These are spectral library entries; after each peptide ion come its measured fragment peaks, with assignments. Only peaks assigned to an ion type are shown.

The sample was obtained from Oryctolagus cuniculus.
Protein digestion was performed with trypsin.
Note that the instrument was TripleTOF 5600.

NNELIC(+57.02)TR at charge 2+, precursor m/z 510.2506
158.093	7	y1-NH3
175.121	9	y1
212.067	15	b2-NH3
229.096	18	b2
259.141	9	y2-NH3
262.086	4	C(+57.02)T internal
274.121	4	IC(+57.02) internal
276.163	6	y2
341.113	14	b3-NH3
358.140	15	b3
419.177	20	y3-NH3
436.194	47	y3
532.251	7	y4-NH3
549.281	100	y4
662.364	61	y5
773.393	12	y6-H2O
791.406	40	y6
888.429	5	y7-NH3
905.455	5	y7
Probability: 0.99

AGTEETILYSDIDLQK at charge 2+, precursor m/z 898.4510
136.077	28	Imm-Y
203.103	17	TE-CO internal
212.102	33	b3-H2O
213.088	30	TE-H2O internal
229.118	33	DI internal
231.096	23	TE internal
241.083	14	EE-H2O internal
242.154	28	LQ internal
249.160	38	LY-CO internal
258.145	42	y2-NH3
259.096	28	EE internal
275.168	26	y2
277.156	23	LY internal
328.223	16	TIL internal
341.140	41	b4-H2O
359.161	18	b4
388.259	37	y3
431.179	31	SDID internal
470.189	19	b5-H2O
486.252	14	y4-NH3
503.284	40	y4
571.242	73	b6-H2O
589.250	19	b6
616.364	52	y5
684.323	24	b7-H2O
731.399	17	y6
818.441	58	y7
981.487	95	y8
1094.574	100	y9
1207.684	24	y10
1308.712	30	y11
Probability: 0.99